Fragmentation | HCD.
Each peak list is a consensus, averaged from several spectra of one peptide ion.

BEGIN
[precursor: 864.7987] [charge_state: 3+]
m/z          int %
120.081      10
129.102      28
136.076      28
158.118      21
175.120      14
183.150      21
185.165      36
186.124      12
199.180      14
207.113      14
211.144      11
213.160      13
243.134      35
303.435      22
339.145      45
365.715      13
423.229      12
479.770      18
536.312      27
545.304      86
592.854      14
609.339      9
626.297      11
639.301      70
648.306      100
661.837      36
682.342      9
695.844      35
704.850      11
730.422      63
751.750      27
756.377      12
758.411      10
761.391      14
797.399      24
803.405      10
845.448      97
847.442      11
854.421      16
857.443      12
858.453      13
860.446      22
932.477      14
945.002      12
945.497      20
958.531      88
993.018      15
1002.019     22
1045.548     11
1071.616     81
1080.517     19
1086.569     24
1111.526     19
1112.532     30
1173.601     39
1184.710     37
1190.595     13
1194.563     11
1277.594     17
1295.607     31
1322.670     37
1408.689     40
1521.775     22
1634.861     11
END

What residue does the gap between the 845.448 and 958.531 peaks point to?
The spacing of 113.083 matches leucine or isoleucine (L/I), whose residue mass is 113.084.

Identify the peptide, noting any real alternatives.
  Q[Gln->pyro-Glu]IDIRGMGPENTLILIDGKPVSSR 99%

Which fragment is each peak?
y1 at 175.120 | internal GK at 186.124 | b2-H2O at 207.113 | y7^2 at 365.715 | y8^2 at 423.229 | y9^2 at 479.770 | y10^2 at 536.312 | y5 at 545.304 | y11^2 at 592.854 | b5 at 609.339 | b12-H2O^2 at 639.301 | b12^2 at 648.306 | b13-H2O^2 at 695.844 | b13^2 at 704.850 | y7 at 730.422 | y21^3 at 751.750 | b14^2 at 761.391 | b7 at 797.399 | y8 at 845.448 | b8 at 854.421 | y9 at 958.531 | y10 at 1071.616 | b10 at 1080.517 | y11 at 1184.710 | b11 at 1194.563 | b12-H2O at 1277.594 | b12 at 1295.607 | b13 at 1408.689 | b14 at 1521.775 | b15 at 1634.861